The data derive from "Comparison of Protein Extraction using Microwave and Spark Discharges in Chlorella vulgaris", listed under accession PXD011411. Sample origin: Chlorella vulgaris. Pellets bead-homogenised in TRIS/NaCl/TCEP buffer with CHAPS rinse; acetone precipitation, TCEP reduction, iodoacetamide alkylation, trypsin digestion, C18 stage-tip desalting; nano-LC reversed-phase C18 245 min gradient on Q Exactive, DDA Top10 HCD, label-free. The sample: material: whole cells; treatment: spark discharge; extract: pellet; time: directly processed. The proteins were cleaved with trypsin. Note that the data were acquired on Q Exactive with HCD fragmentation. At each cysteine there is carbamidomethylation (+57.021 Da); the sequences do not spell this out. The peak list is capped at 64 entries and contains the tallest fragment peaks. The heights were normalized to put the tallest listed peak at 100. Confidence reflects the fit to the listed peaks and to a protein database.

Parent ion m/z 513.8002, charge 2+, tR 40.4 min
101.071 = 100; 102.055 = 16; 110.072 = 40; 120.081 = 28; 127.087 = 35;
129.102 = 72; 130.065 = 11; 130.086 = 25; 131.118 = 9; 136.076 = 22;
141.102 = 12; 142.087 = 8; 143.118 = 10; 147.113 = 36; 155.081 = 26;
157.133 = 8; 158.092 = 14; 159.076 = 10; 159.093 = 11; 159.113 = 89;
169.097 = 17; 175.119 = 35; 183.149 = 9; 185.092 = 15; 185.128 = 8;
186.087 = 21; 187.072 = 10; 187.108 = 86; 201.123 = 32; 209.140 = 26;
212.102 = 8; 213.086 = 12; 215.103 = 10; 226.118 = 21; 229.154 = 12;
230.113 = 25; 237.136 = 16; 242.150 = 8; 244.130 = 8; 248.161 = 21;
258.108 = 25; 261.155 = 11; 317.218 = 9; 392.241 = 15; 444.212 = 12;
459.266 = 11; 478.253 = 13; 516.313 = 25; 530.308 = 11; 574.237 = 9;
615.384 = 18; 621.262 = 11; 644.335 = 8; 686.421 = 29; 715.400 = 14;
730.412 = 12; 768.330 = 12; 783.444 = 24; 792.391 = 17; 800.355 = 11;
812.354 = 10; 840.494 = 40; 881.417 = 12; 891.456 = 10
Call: SVGPAVAQGIK
Conf.: 99%
Modified residues: none | Chemical formula: C45H79N13O14 | Precursor error: -1.1 ppm | Backbone bonds with an ion: 7 of 10 | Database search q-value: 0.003 | Species: Chlorella vulgaris | Precursor neutral mass: 1025.586 Da | Residues the ladder does not order: S1-V2, A7-Q8, G9-I10
Annotation:
101.071,Imm-Q
129.102,y1-H2O
130.086,y1-NH3
147.113,y1
159.113,a2
169.097,b2-H2O
187.108,b2
226.118,b3-H2O
242.150,int AVA
244.130,b3
317.218,y3
392.241,y8++
516.313,y5
615.384,y6
686.421,y7
840.494,y9